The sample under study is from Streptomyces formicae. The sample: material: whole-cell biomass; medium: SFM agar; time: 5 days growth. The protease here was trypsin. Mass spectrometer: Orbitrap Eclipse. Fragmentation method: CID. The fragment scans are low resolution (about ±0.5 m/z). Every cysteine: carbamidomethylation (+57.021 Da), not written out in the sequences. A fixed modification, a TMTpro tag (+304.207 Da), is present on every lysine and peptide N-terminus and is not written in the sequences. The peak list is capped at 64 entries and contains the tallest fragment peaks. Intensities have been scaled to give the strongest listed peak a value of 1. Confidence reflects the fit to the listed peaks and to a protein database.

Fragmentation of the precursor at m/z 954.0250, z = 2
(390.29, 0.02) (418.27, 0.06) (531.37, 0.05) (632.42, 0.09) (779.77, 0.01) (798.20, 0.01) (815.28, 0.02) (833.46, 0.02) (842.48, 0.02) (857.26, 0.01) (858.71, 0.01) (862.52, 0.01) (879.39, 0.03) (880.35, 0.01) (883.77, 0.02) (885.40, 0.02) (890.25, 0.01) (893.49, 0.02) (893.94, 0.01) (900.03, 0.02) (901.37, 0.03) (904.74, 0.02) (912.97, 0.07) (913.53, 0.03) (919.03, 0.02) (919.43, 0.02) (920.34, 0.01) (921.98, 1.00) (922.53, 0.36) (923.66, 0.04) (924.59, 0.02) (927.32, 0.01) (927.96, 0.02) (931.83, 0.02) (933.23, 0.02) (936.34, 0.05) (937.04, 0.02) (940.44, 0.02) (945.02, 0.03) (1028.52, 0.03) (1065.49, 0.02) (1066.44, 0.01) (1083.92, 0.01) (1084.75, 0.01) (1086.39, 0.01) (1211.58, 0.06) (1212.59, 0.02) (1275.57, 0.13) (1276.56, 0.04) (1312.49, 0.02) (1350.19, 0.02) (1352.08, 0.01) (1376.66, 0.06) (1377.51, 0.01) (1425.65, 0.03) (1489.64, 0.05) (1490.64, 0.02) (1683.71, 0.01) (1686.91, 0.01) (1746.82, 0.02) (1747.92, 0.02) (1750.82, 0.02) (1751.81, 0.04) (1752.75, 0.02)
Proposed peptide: LLTPLGEGGM[Oxidation]GTVWR (90%)
Modified residues: oxidation on M10; Calculated monoisotopic mass: 1906.0307 Da; Cleavages seen: 5 of 14; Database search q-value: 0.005; Order taken from the database: P4-L5, G6-E7, G8-R15
Annotated peaks: 418.27 is b1, 531.37 is b2, 632.42 is b3, 842.48 is b5, 879.39 is y8, 880.35 is y8+i, 945.02 is parent-H2O(2+), 1028.52 is b7, 1275.57 is y12, 1276.56 is y12+i, 1376.66 is y13, 1377.51 is y13+i, 1489.64 is y14, 1490.64 is y14+i